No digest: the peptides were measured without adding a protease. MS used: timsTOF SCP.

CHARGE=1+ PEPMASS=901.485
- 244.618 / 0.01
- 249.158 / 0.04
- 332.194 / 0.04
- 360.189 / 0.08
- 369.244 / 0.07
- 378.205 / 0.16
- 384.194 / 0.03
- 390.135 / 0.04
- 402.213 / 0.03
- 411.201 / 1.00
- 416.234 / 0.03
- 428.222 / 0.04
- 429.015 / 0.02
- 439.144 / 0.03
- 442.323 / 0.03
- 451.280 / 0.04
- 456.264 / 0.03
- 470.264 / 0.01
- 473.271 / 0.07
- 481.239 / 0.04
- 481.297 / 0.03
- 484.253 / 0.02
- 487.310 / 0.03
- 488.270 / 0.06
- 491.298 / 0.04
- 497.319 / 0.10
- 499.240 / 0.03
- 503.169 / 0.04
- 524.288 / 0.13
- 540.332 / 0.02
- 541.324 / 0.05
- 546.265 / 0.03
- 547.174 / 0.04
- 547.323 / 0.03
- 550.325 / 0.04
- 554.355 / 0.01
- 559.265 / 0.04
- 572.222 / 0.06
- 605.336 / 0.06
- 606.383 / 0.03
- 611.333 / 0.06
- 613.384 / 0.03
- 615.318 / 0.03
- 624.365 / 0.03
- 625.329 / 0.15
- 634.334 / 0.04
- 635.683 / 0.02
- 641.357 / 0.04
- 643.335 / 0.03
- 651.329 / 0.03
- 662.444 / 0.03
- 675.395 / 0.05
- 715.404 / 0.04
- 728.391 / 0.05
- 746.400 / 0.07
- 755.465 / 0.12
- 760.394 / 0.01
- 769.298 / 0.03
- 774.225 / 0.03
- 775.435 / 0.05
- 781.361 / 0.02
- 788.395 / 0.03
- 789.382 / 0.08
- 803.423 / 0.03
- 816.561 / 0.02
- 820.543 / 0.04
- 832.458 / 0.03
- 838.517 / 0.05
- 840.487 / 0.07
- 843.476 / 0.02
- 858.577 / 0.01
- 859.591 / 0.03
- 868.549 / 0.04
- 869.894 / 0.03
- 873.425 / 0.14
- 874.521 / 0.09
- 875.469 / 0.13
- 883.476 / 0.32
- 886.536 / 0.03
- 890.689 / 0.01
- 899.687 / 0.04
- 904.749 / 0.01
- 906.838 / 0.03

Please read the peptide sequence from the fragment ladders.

The precursor's neutral mass is 900.478 Da, given m/z 901.485 and charge 1+.

With water plus a proton (19.018) as the starting point, the y ladder from the C-terminus reads:
y 411.201: +392.183 = an unread stretch
y 524.288: +113.087 = L/I
y 625.329: +101.041 = T
y 788.395: +163.066 = Y
From the final y ion to the whole peptide (MH+): 113.09 = L/I

From a start of one proton (1.007), the b ions read from the N-terminal end:
b 378.205: +377.198 = an unread stretch
b 491.298: +113.093 = L/I
b 746.400: +255.102 = an unread stretch
From the final b ion to the full peptide (MH+, water subtracted): 137.07 = H

What the steps support is LYTL[255.102]H; they leave the rest open. Mass does not tell L from I, so L stands for either.

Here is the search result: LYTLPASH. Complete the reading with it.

The gap of 255.102 is PAS, calculated 255.122.
The whole peptide comes to 900.471 Da, against 900.478 measured.

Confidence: 0.99
Annotation: 249.158 -> a2 | 378.205 -> b3 | 411.201 -> y4 | 473.271 -> b4-H2O | 491.298 -> b4 | 524.288 -> y5 | 625.329 -> y6 | 641.357 -> b6-H2O | 728.391 -> b7-H2O | 746.400 -> b7 | 788.395 -> y7 | 883.476 -> precursor-H2O